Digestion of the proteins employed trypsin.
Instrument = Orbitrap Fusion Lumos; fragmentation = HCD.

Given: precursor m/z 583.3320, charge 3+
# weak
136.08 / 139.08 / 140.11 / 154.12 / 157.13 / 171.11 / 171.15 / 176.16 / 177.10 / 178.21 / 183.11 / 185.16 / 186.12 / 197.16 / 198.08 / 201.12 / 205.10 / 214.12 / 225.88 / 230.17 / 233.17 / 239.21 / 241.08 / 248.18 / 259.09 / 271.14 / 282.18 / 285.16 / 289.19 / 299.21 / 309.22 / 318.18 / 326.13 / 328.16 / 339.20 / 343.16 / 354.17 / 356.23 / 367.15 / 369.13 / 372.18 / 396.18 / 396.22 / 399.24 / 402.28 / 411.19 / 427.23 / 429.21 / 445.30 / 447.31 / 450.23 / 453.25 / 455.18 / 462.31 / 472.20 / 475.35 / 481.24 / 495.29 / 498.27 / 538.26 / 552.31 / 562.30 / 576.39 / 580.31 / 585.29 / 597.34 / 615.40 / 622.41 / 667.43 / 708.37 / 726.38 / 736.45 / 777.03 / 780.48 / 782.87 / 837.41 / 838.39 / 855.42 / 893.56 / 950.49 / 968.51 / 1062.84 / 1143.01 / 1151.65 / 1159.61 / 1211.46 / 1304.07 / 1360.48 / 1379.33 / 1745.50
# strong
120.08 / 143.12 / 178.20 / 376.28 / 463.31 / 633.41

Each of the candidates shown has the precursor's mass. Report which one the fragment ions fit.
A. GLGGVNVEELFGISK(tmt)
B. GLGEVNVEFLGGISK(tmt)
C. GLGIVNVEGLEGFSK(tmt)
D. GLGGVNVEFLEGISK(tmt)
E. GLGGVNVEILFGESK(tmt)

Candidate A. The b and y ions that match come to 14 for A, 5 for B, 3 for C, 10 for D and 8 for E.

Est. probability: 99%
Peaks accounted for:
- immonium F, 120.08
- a2, 143.12
- b2, 171.11
- FG-CO internal, 177.10
- IS-H2O internal, 183.11
- VN-CO internal, 186.12
- IS internal, 201.12
- FG internal, 205.10
- VN internal, 214.12
- whole tag, 230.17
- EE-H2O internal, 241.08
- EE internal, 259.09
- GVN internal, 271.14
- b4, 285.16
- LFG internal, 318.18
- GGVN internal, 328.16
- NVE internal, 343.16
- EEL-H2O internal, 354.17
- EEL internal, 372.18
- y1, 376.28
- y2-H2O, 445.30
- y2, 463.31
- NVEE internal, 472.20
- b6-NH3, 481.24
- b6, 498.27
- y3, 576.39
- b7-NH3, 580.31
- b7, 597.34
- y4-H2O, 615.40
- y4, 633.41
- b8-H2O, 708.37
- b8, 726.38
- y5, 780.48
- b9-H2O, 837.41
- b9-NH3, 838.39
- b9, 855.42
- y6, 893.56
- b10-H2O, 950.49
- b10, 968.51
- y8, 1151.65